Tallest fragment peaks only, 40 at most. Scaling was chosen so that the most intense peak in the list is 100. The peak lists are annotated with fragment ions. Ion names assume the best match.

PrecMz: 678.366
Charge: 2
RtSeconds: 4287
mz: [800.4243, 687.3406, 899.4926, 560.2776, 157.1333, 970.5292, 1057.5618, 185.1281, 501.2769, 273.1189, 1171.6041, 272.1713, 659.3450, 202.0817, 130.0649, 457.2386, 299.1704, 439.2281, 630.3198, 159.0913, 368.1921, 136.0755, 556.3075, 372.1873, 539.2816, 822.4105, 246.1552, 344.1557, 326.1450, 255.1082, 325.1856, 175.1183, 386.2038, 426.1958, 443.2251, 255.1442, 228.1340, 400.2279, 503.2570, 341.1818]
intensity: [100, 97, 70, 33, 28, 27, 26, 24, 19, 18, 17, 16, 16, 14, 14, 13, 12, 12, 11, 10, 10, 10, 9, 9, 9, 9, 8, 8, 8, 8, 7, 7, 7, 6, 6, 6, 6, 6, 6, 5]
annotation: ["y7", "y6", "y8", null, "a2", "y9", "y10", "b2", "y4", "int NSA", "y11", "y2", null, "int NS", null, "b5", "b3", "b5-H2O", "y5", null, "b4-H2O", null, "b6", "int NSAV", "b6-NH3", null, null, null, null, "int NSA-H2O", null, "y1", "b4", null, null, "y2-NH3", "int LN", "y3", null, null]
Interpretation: ALNSAVLGETQPR [near certain]
Formula: C57H98N18O20
Calculated monoisotopic mass: 1354.7205 Da
Matched intensity: 80%
Bond coverage: 11 of 12
Precursor neutral mass: 1354.717 Da
Specificity: one end was not made by the enzyme

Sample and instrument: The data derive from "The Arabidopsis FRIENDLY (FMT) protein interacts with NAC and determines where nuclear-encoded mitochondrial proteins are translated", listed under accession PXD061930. The sample was sourced from Arabidopsis thaliana. Sample conditions: material: seedlings; time: 8 days growth, 6 h biotin labelling; medium: liquid medium; extract: streptavidin-purified biotinylated proteins, on-bead trypsin digest. Protease for the digest: trypsin. Data were collected on Q Exactive Plus.